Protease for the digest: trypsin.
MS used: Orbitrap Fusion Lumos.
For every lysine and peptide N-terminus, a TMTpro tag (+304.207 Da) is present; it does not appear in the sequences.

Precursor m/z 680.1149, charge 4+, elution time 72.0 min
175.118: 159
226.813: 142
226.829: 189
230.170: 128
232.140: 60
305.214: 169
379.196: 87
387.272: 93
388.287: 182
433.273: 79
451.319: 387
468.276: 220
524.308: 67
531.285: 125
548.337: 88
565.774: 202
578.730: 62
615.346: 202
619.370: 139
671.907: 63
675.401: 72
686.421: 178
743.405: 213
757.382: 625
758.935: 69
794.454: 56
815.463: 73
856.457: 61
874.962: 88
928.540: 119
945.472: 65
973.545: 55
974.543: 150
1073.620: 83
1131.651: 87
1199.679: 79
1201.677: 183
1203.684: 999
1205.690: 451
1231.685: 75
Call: YFQSDNAADKLVPEGIEGR
Posterior probability: 0.99
Calculated monoisotopic mass: 2716.4317 Da
Error: -0.5 ppm
Backbone bonds with an ion: 12 of 18
Measured neutral mass: 2716.430 Da
Order not shown by the fragments: S4-D5, N6-A7, D9-K10, P13-E14, G15-E17
What each peak is:
ion	m/z
y(1)	175.12
y(2)	232.14
y(5)	531.29
y(7)	757.38
y(7)++	379.20
y(8)	856.46
y(11)++	758.94
y(12)++	794.45
b(1)	468.28
b(2)	615.35
b(3)	743.41
b(5)	945.47
b(10)++	874.96
internal ADK	619.37
cleaved tag	305.21